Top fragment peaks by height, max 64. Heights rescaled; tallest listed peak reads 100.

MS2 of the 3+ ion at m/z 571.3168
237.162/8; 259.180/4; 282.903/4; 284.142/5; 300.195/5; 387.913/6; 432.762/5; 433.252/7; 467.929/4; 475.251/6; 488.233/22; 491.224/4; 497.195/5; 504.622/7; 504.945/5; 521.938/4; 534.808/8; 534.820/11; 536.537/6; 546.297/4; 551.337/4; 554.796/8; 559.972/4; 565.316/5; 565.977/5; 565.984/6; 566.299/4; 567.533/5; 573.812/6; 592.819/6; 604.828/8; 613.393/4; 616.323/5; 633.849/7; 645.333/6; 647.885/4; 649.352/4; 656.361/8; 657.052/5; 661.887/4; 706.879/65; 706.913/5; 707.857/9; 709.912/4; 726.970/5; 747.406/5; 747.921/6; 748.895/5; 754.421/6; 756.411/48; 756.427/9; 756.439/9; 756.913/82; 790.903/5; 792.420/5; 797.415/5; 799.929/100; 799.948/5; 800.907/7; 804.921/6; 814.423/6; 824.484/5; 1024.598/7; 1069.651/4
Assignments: y3 = 488.23; y4 = 616.32; y8(2+) = 534.81; y10(2+) = 656.36; y11(2+) = 706.88; y12(2+) = 756.41; y13(2+) = 799.93; b3 = 300.20; b13(2+) = 754.42; y12-H2O(2+) = 747.41; precursor-H2O(3+) = 565.32; internal PW = 284.14; y12(2+) M+1 = 756.91
Proposed sequence: LSVTQDPARKKPWW
Assignment confidence: almost certain
Runners-up: nothing close
Theoretical neutral mass: 1710.9206 Da
Precursor error: +4.7 ppm
Share of listed intensity explained: 56%
Cleavages seen: 8 of 13
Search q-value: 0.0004
Protein match: 3-hydroxyanthranilate 3,4-dioxygenase (Haao, Q78JT3)
Residues whose order the peaks leave open: Q5-D6, P7-K10, P12-W13

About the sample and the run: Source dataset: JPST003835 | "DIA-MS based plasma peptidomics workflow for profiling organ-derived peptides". The material is from Mus musculus. Sample conditions: material: liver; extract: endogenous peptide extract. Proteolytic digestion was not part of the sample preparation. Acquisition instrument: timsTOF HT.